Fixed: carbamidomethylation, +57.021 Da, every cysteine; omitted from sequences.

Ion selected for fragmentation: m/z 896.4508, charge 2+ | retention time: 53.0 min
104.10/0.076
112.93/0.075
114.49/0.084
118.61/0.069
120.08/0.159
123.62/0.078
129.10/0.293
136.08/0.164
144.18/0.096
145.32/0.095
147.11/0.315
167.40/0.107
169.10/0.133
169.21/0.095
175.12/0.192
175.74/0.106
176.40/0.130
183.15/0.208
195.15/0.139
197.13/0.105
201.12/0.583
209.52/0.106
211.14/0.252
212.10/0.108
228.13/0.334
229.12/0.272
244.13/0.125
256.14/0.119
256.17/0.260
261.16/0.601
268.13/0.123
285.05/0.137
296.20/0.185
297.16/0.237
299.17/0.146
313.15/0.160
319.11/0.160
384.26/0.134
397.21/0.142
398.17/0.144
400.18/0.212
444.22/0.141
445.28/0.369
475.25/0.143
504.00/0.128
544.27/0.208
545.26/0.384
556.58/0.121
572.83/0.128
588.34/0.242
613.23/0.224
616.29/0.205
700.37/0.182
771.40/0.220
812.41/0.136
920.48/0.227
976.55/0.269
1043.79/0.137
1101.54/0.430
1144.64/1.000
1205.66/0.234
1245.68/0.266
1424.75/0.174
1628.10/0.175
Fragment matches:
147.11  y1 +K
261.16  y2 +N
445.28  y4 +AL
588.34  y5 +E[+14.0157]
976.55  y8 +QFL
1144.64  y10 +PA
572.83  y10(2+)
1245.68  y11 +T
229.12  b2 +DL
400.18  b4 +NG
129.10  y1-H2O
244.13  y2-NH3
201.12  a2
297.16  internal-PAQ
299.17  internal-ALN
319.11  internal-NGM[+15.9949]
444.22  internal-PAQF
700.37  internal-PAQFLE[+14.0157]
120.08  immonium F
Candidate: DLNGM[+15.9949]TPAQFLE[+14.0157]ALNK
Match probability: 90%
Lower-ranked matches: none
Modifications: oxidation on M5 and methylation on E12; Monoisotopic mass: 1790.8873 Da; Mass error: -0.1 ppm; Matched intensity: 44%; Bonds covered: 9 of 15; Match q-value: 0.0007; Measured neutral mass: 1790.887 Da

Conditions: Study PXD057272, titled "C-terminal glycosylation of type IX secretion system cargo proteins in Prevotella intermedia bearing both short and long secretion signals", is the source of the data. Organism(s): Prevotella intermedia ATCC 25611 = DSM 20706. Experimental condition: strain: ATCC 25611; medium: brain-heart infusion and tryptic soy broth with hemin, vitamin K and cysteine; time: 24 h growth. Protease for the digest: trypsin. For these measurements the instrument was Orbitrap Fusion Lumos.